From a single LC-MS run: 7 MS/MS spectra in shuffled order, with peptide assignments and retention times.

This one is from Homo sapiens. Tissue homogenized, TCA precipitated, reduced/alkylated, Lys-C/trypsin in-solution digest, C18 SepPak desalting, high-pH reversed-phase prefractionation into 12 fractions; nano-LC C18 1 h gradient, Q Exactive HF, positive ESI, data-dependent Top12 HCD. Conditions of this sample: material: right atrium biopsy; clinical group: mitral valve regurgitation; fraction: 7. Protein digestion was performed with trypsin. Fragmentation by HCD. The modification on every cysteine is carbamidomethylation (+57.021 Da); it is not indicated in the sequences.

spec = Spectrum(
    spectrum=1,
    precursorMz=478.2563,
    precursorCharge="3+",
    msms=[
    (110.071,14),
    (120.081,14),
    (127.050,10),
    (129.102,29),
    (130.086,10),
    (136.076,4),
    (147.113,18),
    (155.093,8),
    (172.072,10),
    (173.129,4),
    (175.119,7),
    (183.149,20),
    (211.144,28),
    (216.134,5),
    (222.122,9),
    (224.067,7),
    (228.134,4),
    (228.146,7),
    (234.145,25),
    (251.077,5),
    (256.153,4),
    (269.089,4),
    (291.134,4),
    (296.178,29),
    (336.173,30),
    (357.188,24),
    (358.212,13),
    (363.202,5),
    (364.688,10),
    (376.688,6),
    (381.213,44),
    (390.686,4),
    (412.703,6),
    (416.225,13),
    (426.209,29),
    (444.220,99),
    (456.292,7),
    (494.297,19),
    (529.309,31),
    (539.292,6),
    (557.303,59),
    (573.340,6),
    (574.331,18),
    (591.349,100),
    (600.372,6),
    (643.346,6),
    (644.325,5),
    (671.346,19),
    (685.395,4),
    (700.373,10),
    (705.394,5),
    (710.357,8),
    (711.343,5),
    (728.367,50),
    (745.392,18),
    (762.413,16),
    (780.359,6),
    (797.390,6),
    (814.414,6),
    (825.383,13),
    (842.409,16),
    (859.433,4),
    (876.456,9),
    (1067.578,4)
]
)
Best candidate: RAESLNGNPLFSK (99%)
Annotated peaks:
* 591.349 = y5+
* 444.220 = b4+
* 557.303 = b5+
* 728.367 = b7+
* 381.213 = y3+
* 529.309 = a5+
* 336.173 = b6++
* 129.102 = y1-H2O+
* 296.178 = y5++
* 426.209 = b4-H2O+
* 211.144 = internal PL
* 234.145 = y2+
* 357.188 = b3+
* 183.149 = internal PL-CO
* 494.297 = y4+
* 671.346 = b6+
* 745.392 = y7-NH3+
* 147.113 = y1+
* 842.409 = b8+
* 762.413 = y7+
* 120.081 = imm. F
* 416.225 = a4+
* 358.212 = internal PLF
* 825.383 = b8-NH3+
* 700.373 = a7+
* 172.072 = internal NG
* 130.086 = y1-NH3+
* 364.688 = b7++
* 876.456 = y8+
* 710.357 = b7-H2O+
* 228.146 = b2+
* 814.414 = a8+
* 539.292 = b5-H2O+
* 412.703 = b8-H2O++
* 573.340 = y5-H2O+
* 705.394 = y6+
* 711.343 = b7-NH3+
* 363.202 = y3-H2O+
* 216.134 = y2-H2O+
* 228.134 = internal LN
* 859.433 = y8-NH3+
Recorded at 27.0 min

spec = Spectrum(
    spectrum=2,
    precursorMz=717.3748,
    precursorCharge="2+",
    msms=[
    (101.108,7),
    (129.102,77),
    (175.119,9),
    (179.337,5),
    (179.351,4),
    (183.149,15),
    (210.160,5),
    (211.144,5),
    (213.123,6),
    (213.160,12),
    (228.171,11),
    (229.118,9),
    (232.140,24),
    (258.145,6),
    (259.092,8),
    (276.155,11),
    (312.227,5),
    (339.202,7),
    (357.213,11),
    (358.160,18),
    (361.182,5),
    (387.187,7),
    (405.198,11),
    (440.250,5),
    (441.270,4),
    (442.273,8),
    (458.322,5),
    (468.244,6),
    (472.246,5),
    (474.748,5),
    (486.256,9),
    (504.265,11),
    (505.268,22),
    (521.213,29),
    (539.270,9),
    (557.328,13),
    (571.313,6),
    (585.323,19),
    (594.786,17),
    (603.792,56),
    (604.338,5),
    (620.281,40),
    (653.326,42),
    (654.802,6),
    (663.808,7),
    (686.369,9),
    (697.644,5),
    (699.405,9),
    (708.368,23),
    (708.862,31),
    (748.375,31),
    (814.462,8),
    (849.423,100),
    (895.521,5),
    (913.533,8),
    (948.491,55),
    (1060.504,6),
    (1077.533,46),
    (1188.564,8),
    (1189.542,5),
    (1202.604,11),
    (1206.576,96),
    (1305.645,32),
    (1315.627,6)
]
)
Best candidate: KVEEVTKVCEGR (99%)
Annotated peaks:
* 849.423 = y7+
* 1206.576 = y10+
* 603.792 = y10++
* 948.491 = y8+
* 1077.533 = y9+
* 653.326 = y11++
* 620.281 = y5+
* 1305.645 = y11+
* 748.375 = y6+
* 708.862 = p-NH3++
* 521.213 = y4+
* 232.140 = y2+
* 708.368 = p-H2O++
* 585.323 = b5+
* 358.160 = internal VEE
* 594.786 = y10-H2O++
* 557.328 = a5+
* 357.213 = b3+
* 228.171 = b2+
* 1202.604 = b10+
* 486.256 = b4+
* 539.270 = y9++
* 229.118 = internal VE
* 686.369 = b6+
* 175.119 = y1+
* 913.533 = b8+
* 259.092 = internal EE
* 814.462 = b7+
* 1188.564 = y10-H2O+
* 339.202 = b3-H2O+
* 101.108 = a1+
* 1060.504 = y9-NH3+
* 468.244 = b4-H2O+
* 1189.542 = y10-NH3+
* 210.160 = b2-H2O+
* 474.748 = y8++
* 361.182 = y3+
* 895.521 = b8-H2O+
* 211.144 = b2-NH3+
Recorded at 10.9 min

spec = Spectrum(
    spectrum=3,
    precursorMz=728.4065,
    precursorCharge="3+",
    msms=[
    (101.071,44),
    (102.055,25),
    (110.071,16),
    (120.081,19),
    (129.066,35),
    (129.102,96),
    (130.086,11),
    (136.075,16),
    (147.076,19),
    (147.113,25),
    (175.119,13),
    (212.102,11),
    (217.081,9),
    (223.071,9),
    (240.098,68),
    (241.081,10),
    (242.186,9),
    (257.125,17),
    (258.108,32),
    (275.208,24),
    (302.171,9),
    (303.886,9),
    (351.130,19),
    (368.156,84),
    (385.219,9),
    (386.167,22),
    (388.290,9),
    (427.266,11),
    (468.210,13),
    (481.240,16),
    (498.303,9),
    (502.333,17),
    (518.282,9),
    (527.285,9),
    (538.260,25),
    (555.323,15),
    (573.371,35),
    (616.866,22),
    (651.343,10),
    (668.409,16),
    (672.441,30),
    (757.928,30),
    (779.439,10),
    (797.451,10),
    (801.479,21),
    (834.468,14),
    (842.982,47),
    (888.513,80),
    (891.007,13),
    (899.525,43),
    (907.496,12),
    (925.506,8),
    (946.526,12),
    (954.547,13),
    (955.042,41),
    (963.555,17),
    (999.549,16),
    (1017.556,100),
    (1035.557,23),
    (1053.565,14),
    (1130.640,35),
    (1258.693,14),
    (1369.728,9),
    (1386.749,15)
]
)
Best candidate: EQQLGLKQQIESEVANLKK (99%)
Annotated peaks:
* 1017.556 = y9+
* 129.102 = y1-H2O+
* 368.156 = b3-H2O+
* 888.513 = y8+
* 240.098 = b2-H2O+
* 842.982 = y15++
* 101.071 = imm. Q
* 899.525 = y16++
* 955.042 = y17-NH3++
* 1130.640 = y10+
* 573.371 = y5+
* 258.108 = b2+
* 672.441 = y6+
* 757.928 = y13++
* 147.113 = y1+
* 102.055 = a1+
* 538.260 = b5-H2O+
* 275.208 = y2+
* 1035.557 = b9-H2O+
* 386.167 = b3+
* 801.479 = y7+
* 257.125 = internal QQ
* 963.555 = y17++
* 502.333 = y4+
* 481.240 = b4-H2O+
* 999.549 = y9-H2O+
* 1386.749 = y12+
* 1053.565 = b9+
* 834.468 = y15-NH3++
* 1258.693 = y11+
* 954.547 = y17-H2O++
* 891.007 = y16-NH3++
* 907.496 = b8-H2O+
* 130.086 = y1-NH3+
* 427.266 = internal GLKQ
* 651.343 = b6-H2O+
* 241.081 = b2-NH3+
* 779.439 = b7-H2O+
* 797.451 = b7+
* 518.282 = b9-H2O++
* 242.186 = internal LK
* 388.290 = y3+
* 1369.728 = y12-NH3+
* 498.303 = internal LKQQ
* 385.219 = internal KQQ
* 527.285 = b9++
* 217.081 = internal ES
* 925.506 = b8+
Recorded at 44.4 min

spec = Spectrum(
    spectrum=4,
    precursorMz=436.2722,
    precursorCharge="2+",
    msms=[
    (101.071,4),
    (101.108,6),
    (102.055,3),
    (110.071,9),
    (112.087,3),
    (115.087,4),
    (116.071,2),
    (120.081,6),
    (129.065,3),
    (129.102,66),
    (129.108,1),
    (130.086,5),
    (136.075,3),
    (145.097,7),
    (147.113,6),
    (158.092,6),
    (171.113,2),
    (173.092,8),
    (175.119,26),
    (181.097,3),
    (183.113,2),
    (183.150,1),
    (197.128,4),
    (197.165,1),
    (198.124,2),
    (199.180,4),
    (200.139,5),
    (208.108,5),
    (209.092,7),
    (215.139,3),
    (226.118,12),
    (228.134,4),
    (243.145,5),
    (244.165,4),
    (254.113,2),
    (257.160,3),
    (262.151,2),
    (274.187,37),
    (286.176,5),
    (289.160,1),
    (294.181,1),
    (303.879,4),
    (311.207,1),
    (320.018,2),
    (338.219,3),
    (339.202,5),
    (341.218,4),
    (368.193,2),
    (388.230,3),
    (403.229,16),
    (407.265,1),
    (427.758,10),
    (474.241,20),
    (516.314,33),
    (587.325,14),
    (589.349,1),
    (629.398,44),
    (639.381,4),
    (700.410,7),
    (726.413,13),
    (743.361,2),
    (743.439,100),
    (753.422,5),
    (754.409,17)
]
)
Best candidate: KNLIEVR (99%)
Annotated peaks:
* 743.439 = y6+
* 629.398 = y5+
* 274.187 = y2+
* 516.314 = y4+
* 175.119 = y1+
* 403.229 = y3+
* 726.413 = y6-NH3+
* 226.118 = b2-NH3+
* 427.758 = p-NH3++
* 101.108 = a1+
* 158.092 = y1-NH3+
* 200.139 = internal NL-CO
* 339.202 = b3-NH3+
* 243.145 = b2+
* 228.134 = internal NL
* 341.218 = internal NLI
* 112.087 = imm. R-NH3
* 257.160 = y2-NH3+
* 102.055 = imm. E
* 338.219 = b3-H2O+
Likely interfering peptide: TALLGGGQR/2 at m/z 436.75, with b2+ 173.092, b3+ 286.176, y5+ 474.241, y6+ 587.325, y7+ 700.410
Recorded at 15.6 min

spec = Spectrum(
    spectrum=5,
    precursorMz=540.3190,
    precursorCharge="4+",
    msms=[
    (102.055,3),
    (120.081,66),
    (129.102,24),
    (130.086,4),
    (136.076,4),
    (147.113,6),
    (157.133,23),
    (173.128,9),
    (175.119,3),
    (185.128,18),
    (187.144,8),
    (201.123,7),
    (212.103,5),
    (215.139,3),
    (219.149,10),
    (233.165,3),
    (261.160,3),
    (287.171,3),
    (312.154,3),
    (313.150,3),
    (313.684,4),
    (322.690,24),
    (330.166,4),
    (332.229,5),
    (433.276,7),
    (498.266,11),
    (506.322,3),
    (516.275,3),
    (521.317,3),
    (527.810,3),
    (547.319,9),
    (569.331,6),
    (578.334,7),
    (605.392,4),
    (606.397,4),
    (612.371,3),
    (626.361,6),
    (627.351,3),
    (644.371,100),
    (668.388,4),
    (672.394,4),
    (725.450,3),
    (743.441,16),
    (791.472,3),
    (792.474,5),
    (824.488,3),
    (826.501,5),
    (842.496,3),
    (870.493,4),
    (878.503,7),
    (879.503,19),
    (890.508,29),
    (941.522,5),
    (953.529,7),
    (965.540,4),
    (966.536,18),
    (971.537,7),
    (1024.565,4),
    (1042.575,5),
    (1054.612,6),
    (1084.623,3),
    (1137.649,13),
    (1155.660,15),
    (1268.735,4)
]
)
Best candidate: LAEGLKLTLDTIFVPNTGKK (99%)
Annotated peaks:
* 644.371 = y6+
* 120.081 = imm. F
* 890.508 = y8+
* 129.102 = y1-H2O+
* 322.690 = y6++
* 157.133 = a2+
* 185.128 = b2+
* 743.441 = y7+
* 1155.660 = b11+
* 1137.649 = b11-H2O+
* 498.266 = internal PNTGK
* 547.319 = y5+
* 187.144 = internal LT-CO
* 433.276 = y4+
* 578.334 = b11++
* 1054.612 = b10+
* 147.113 = y1+
* 626.361 = y6-H2O+
* 569.331 = b11-H2O++
* 826.501 = b8+
* 332.229 = y3+
* 212.103 = internal PN
* 313.684 = y6-H2O++
* 1268.735 = b12+
* 130.086 = y1-NH3+
* 330.166 = internal TLD
* 627.351 = y6-NH3+
* 215.139 = internal LT
* 612.371 = b6+
* 233.165 = internal IF-CO
* 313.150 = internal PNT
* 287.171 = internal TGK
* 725.450 = b7+
* 527.810 = b10++
* 312.154 = internal TLD-H2O
* 102.055 = imm. E
* 261.160 = internal IF
Recorded at 52.9 min

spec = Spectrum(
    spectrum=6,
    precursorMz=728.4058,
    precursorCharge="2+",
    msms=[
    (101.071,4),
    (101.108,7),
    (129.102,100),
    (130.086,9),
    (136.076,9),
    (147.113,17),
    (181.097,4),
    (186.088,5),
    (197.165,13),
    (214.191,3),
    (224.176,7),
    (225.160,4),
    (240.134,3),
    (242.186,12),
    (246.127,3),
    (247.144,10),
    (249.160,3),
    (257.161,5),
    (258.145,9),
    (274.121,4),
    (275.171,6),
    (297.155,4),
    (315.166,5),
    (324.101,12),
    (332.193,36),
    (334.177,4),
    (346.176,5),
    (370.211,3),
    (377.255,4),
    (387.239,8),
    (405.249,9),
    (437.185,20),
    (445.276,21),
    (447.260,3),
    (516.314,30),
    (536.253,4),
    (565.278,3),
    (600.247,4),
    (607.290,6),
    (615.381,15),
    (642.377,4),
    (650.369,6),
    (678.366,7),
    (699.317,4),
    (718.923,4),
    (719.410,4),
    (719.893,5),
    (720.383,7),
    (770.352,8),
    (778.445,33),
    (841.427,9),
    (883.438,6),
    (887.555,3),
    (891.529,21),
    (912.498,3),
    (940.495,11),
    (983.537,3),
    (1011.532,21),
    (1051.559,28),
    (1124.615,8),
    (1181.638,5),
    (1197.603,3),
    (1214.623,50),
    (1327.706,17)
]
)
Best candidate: KLYCIYVAIGQK (99%)
Annotated peaks:
* 129.102 = y1-H2O+
* 1214.623 = y10+
* 332.193 = y3+
* 778.445 = y7+
* 516.314 = y5+
* 1051.559 = y9+
* 445.276 = y4+
* 1011.532 = b8+
* 891.529 = y8+
* 437.185 = internal LYC
* 1327.706 = y11+
* 147.113 = y1+
* 615.381 = y6+
* 324.101 = internal YC
* 242.186 = b2+
* 940.495 = b7+
* 136.076 = imm. Y
* 841.427 = b6+
* 258.145 = y2-NH3+
* 405.249 = b3+
* 130.086 = y1-NH3+
* 1124.615 = b9+
* 387.239 = b3-H2O+
* 101.108 = a1+
* 678.366 = b5+
* 224.176 = b2-H2O+
* 650.369 = a5+
* 275.171 = y2+
* 719.893 = p-NH3++
* 257.161 = y2-H2O+
* 1181.638 = b10+
* 186.088 = internal GQ
* 315.166 = y3-NH3+
* 536.253 = internal CIYV
* 101.071 = imm. Q
* 274.121 = internal CI
* 225.160 = b2-NH3+
* 600.247 = internal YCIY
* 377.255 = a3+
* 334.177 = internal YVA
* 565.278 = b4+
* 1197.603 = y10-NH3+
* 983.537 = a8+
* 447.260 = internal IYVA
* 246.127 = internal CI-CO
* 214.191 = a2+
* 912.498 = a7+
Recorded at 38.4 min

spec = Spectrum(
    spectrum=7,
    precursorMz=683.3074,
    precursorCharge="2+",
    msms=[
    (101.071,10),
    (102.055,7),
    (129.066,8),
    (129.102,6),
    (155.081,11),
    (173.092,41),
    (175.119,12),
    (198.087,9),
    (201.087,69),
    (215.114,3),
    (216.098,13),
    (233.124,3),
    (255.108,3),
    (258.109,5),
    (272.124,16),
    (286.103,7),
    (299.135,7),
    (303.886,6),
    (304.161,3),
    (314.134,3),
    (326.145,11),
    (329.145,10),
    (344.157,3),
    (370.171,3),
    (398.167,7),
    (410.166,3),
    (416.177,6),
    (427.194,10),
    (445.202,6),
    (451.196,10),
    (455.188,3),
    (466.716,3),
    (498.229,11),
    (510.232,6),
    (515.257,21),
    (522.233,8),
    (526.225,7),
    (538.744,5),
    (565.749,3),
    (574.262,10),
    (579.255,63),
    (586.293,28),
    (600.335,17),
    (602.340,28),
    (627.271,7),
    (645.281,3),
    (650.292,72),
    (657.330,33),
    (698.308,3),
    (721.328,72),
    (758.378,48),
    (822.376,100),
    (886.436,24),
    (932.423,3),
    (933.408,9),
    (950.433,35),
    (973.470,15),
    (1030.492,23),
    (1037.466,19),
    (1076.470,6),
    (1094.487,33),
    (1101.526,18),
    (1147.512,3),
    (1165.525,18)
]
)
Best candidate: AEAGSQTAAGAM(+15.99)ER (99%)
Annotated peaks:
* 822.376 = y8+
* 650.292 = y6+
* 721.328 = y7+
* 201.087 = b2+
* 579.255 = y5+
* 758.378 = y8-CH4SO+
* 173.092 = a2+
* 950.433 = y9+
* 1094.487 = y11+
* 657.330 = y7-CH4SO+
* 586.293 = y6-CH4SO+
* 886.436 = y9-CH4SO+
* 1030.492 = y11-CH4SO+
* 515.257 = y5-CH4SO+
* 1037.466 = y10+
* 1101.526 = y12-CH4SO+
* 1165.525 = y12+
* 272.124 = b3+
* 973.470 = y10-CH4SO+
* 216.098 = internal SQ
* 175.119 = y1+
* 574.262 = y12-H2O++
* 451.196 = y3+
* 101.071 = imm. Q
* 329.145 = b4+
* 933.408 = y9-NH3+
* 198.087 = internal SQ-H2O
* 522.233 = y4+
* 129.066 = internal AG
* 526.225 = b6-H2O+
* 102.055 = imm. E
* 398.167 = b5-H2O+
* 627.271 = b7-H2O+
* 510.232 = y10-H2O++
* 416.177 = b5+
* 1076.470 = y11-H2O+
* 538.744 = y11-H2O++
* 258.109 = internal EAG
* 304.161 = y2+
* 466.716 = y9-H2O++
* 645.281 = b7+
* 344.157 = internal AGSQ
* 698.308 = b8-H2O+
* 1147.512 = y12-H2O+
* 932.423 = y9-H2O+
Recorded at 8.6 min